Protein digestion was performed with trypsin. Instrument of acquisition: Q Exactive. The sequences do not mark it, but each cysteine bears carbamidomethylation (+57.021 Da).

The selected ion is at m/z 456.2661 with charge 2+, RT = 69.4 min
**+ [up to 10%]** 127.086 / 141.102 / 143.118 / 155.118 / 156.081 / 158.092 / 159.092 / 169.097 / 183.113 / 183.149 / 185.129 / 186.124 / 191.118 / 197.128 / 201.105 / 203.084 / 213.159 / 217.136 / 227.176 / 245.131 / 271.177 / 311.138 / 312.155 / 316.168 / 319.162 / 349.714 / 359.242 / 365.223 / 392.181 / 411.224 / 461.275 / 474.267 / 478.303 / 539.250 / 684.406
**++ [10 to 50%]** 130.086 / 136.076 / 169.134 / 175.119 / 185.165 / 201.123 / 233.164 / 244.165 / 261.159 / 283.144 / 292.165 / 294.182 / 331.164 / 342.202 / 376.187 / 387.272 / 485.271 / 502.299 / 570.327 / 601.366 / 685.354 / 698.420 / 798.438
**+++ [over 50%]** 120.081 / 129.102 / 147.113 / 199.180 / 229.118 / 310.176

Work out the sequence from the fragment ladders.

With a charge of 2+, the precursor at m/z 456.2661 amounts to 910.518 Da as a neutral molecule.

y series, read from the C-terminus, beginning at water plus a proton (19.018):
y1 147.113: +128.095 = K
y2 310.176: +163.063 = Y
y4 570.327: +260.151 = maybe F + L/I; order not shown
y5 685.354: +115.027 = D
y6 798.438: +113.084 = L/I
Last y ion to whole peptide (MH+): 113.09 = L/I

Beginning at a proton (1.007), read the b ions from the N-terminus:
b2 227.176: +226.169 = a mass that would fit L/I + L/I
b3 342.202: +115.026 = D

Result: LLD[260.151]YK, incomplete where a mass is shown. Each L may be isoleucine.

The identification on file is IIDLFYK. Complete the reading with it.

260.151 Da is LF, whose residues add up to 260.152.
Whole peptide: calculated 910.516 Da, measured 910.518.

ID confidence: 0.98
Identified fragments: [(120.081, "immonium F"), (129.102, "y1-H2O"), (130.086, "y1-NH3"), (136.076, "immonium Y"), (147.113, "y1"), (199.180, "a2"), (201.123, "int. ID-CO"), (227.176, "b2"), (229.118, "int. ID"), (233.164, "int. LF-CO"), (261.159, "int. LF"), (283.144, "int. FY-CO"), (292.165, "y2-H2O"), (310.176, "y2"), (311.138, "int. FY"), (342.202, "b3"), (376.187, "int. DLF"), (539.250, "int. DLFY"), (570.327, "y4"), (685.354, "y5"), (798.438, "y6")]